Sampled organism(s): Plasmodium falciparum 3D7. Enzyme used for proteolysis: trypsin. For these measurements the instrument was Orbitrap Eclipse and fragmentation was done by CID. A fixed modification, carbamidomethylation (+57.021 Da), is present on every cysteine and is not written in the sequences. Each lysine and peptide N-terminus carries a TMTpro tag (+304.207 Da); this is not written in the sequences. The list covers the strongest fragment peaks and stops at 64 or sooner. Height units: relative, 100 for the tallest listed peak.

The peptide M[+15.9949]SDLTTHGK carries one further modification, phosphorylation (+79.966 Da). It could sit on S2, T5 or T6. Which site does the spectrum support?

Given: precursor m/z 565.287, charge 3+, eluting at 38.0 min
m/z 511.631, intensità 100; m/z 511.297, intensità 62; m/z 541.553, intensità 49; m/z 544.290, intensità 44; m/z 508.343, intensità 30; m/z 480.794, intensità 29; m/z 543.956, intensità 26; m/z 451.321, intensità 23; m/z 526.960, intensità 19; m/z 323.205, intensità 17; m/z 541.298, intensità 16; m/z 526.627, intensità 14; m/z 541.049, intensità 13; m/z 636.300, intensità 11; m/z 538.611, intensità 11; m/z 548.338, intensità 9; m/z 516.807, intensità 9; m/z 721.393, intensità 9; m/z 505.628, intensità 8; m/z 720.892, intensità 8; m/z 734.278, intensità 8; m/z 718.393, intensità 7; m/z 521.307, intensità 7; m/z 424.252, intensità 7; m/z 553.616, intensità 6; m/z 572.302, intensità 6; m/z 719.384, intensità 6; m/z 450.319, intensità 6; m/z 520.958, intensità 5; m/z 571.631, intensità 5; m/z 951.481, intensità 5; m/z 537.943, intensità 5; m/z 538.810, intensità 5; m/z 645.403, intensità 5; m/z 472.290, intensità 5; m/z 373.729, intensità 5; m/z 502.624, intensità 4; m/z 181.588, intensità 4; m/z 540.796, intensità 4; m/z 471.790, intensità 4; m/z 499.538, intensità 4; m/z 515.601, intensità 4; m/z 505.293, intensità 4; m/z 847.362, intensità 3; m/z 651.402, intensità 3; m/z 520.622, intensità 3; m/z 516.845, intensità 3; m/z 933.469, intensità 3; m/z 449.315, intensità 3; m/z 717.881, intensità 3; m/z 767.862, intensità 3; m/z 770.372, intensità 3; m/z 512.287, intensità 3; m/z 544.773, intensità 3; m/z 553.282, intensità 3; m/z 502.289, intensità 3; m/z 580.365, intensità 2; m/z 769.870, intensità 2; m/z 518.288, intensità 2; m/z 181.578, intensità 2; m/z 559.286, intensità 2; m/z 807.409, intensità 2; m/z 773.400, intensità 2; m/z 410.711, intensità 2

The modification is located at S2, i.e. M[+15.9949]S[+79.9663]DLTTHGK. A modification at S2 accounts for y6++ at 480.794, b3 at 734.278 and b4 at 847.362, whereas one at T5 does not. A modification at S2 accounts for y4++ at 373.729, y6++ at 480.794 and b3 at 734.278, whereas one at T6 does not.

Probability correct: 0.99
Peak annotations: 323.205 -> y3++, 373.729 -> y4++, 424.252 -> y5++, 451.321 -> y1, 471.790 -> y6-H2O++, 472.290 -> y6-H2O++ M+1, 480.794 -> y6++, 508.343 -> y2, 543.956 -> prec-CH4SO+++, 544.290 -> prec-CH4SO+++ M+1, 544.773 -> b7-H3PO4++, 559.286 -> prec-H2O+++, 636.300 -> b3-H3PO4, 645.403 -> y3, 734.278 -> b3, 847.362 -> b4, 951.481 -> b6-H3PO4